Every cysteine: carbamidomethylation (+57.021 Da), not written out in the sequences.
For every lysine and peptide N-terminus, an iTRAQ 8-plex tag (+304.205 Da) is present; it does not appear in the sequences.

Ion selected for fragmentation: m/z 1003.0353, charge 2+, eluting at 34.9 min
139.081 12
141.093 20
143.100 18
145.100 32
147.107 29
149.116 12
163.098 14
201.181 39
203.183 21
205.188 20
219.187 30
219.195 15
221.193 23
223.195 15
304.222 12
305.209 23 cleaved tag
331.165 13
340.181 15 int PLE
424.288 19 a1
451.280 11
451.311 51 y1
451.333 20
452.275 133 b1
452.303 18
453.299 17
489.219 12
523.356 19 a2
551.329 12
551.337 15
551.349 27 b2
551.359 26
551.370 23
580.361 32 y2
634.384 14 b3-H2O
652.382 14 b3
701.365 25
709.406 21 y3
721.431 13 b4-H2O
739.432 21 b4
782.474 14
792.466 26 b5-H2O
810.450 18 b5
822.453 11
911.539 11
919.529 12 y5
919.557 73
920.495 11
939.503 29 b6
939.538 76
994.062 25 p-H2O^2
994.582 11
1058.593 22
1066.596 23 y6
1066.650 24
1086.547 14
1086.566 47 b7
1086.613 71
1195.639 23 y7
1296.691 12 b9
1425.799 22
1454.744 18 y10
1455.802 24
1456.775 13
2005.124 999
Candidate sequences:
#1 FVTSAEFPLEEK | high
PTMs: only the fixed ones
Formula: C79[13C]14H145N19[15N]2O27
Theoretical neutral mass: 2004.1029 Da
Error: -23.4 ppm
Protein match: Serine hydroxymethyltransferase (Ahy_A10g051287, A0A445BCA2)
Species: Arachis hypogaea
Measured neutral mass: 2004.056 Da
Residues the ladder does not order: P8-L9

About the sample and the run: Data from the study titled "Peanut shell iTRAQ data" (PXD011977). The sample was taken from Arachis hypogaea. Recorded for this sample: run type: fraction series; material: shell; extract: high-pH reversed-phase peptide fraction; itraq channels: mixed treatment conditions. Protease for the digest: trypsin. Mass spectrometer: TripleTOF 5600.